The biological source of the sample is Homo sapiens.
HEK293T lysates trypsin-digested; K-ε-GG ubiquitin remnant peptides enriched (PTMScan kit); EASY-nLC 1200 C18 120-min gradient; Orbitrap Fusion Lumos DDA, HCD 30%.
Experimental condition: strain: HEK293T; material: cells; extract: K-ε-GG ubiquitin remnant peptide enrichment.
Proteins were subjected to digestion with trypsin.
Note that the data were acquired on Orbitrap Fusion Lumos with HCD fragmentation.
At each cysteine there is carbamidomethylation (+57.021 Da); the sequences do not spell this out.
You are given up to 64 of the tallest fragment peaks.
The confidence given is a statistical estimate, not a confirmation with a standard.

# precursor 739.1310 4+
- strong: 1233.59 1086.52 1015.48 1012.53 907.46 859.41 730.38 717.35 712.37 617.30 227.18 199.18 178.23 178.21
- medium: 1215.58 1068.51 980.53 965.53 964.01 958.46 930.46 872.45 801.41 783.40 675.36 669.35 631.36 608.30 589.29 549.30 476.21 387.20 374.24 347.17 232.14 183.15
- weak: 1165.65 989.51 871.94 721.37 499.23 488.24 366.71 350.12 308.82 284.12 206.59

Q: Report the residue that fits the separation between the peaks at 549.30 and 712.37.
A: The spacing of 163.07 matches tyrosine (Y), whose residue mass is 163.06.

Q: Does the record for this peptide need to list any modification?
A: Yes. What should be reported: a diglycine remnant of ubiquitin on K3 and oxidation on M20.

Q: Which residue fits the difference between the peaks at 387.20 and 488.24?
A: A residue mass of 101.05, that of threonine (T), matches the observed gap of 101.04.

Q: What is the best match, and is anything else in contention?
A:
- SGK(+114.04)TELAEPIAIRPTSETVM(+15.99)YPAYAK	0.99

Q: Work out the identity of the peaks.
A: 549.30 -> y5, 712.37 -> y6, 859.41 -> y7, 958.46 -> y8, 871.94 -> y15++, 907.46 -> y16++, 964.01 -> y17++, 1012.53 -> y18++, 675.36 -> y18+++, 387.20 -> b3, 488.24 -> b4, 617.30 -> b5, 730.38 -> b6, 801.41 -> b7, 930.46 -> b8, 980.53 -> y18-CH4SO++, 783.40 -> b7-H2O, 989.51 -> b18-H2O++, 589.29 -> a5

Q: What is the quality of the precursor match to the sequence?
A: The deviation from the calculated m/z of 739.1298 is +1.6 ppm.

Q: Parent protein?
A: Bifunctional glutamate/proline--tRNA ligase (EPRS1, P07814), residues 1107 to 1132.

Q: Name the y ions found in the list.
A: y5, y6, y7, y8, y15, y16, y17 and y18.

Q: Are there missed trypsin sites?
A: None.